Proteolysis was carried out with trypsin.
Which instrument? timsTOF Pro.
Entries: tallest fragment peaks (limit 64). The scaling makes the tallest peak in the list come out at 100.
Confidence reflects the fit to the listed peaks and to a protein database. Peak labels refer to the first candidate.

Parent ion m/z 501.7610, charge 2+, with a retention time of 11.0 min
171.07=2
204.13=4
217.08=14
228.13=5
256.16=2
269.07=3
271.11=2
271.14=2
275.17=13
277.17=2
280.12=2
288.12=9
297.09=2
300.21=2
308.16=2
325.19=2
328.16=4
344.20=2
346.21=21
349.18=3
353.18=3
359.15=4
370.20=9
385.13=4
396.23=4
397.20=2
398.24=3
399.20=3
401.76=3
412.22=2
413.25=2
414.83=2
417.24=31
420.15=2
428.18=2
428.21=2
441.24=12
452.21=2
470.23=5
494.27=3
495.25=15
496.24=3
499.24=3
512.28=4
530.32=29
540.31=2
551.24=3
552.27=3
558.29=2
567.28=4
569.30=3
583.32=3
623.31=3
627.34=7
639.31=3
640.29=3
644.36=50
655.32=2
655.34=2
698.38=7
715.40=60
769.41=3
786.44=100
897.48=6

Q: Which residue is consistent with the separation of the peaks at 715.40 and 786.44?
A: The two peaks differ by 71.04; this matches alanine (A), residue mass 71.04.

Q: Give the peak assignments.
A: [(275.17, "y3 +AGK"), (346.21, "y4 +A"), (417.24, "y5 +A"), (530.32, "y6 +L"), (644.36, "y7 +N"), (715.40, "y8 +A"), (786.44, "y9 +A"), (217.08, "b2 +SE"), (288.12, "b3 +A"), (359.15, "b4 +A"), (627.34, "y7-NH3"), (698.38, "y8-NH3"), (769.41, "y9-NH3"), (897.48, "y10-H2O"), (639.31, "b7-H2O"), (640.29, "b7-NH3"), (256.16, "int LAA"), (271.14, "int AAAG"), (370.20, "int AANL")]

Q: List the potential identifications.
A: SEAANLAAAGK
Posterior probability: 0.99
Alternatives: none close

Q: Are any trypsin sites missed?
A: No, none.